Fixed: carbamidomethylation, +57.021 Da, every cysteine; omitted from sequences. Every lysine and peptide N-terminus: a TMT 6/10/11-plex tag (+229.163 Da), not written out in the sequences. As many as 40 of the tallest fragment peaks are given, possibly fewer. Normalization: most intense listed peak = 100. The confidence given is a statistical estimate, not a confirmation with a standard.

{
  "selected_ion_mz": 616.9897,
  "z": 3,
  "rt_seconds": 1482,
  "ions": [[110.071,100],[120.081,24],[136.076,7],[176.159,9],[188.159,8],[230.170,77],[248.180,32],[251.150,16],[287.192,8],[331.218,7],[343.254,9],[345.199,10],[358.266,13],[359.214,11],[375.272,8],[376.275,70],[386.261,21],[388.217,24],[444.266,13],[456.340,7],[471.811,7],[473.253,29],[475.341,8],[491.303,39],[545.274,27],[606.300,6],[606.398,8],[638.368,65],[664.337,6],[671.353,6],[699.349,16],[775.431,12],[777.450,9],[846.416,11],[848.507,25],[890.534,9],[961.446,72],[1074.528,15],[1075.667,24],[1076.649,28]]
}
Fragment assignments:
* 376.275 = y1
* 491.303 = y2
* 638.368 = y3
* 775.431 = y4
* 388.217 = y4++
* 359.214 = b1
* 473.253 = b2
* 699.349 = b4
* 846.416 = b5
* 961.446 = b6
* 1074.528 = b7
* 606.300 = b8++
* 358.266 = y1-H2O
* 331.218 = a1
* 671.353 = a4
* 251.150 = int. LH
* 110.071 = imm. H
* 120.081 = imm. F
* 230.170 = whole tag
Top hit: ENPEFDLHFDK (confident)
PTMs: only the fixed ones; Calculated mass: 1847.9460 Da; Mass error: +0.7 ppm; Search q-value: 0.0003; Source protein: Exocyst complex component 1 (EXOC1, A0A8V0YJX7); Protein positions: 86-96; Organism: Gallus gallus; Measured neutral mass: 1847.947 Da; Residues the ladder does not order: P3-E4

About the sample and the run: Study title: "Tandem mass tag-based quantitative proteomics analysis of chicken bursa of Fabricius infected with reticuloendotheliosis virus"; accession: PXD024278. Source species: Gallus gallus. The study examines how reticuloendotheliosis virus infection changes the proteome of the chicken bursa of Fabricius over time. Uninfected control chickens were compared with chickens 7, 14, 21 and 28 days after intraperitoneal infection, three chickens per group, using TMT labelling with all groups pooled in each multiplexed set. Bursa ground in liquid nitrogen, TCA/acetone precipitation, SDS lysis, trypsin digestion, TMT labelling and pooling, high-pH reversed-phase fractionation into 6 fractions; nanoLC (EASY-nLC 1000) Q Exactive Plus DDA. Experimental condition: strain: specific-pathogen-free chicken; material: bursa of Fabricius; fraction: 5. The digesting enzyme was trypsin. The instrument in this experiment was Q Exactive Plus; ions were fragmented by HCD.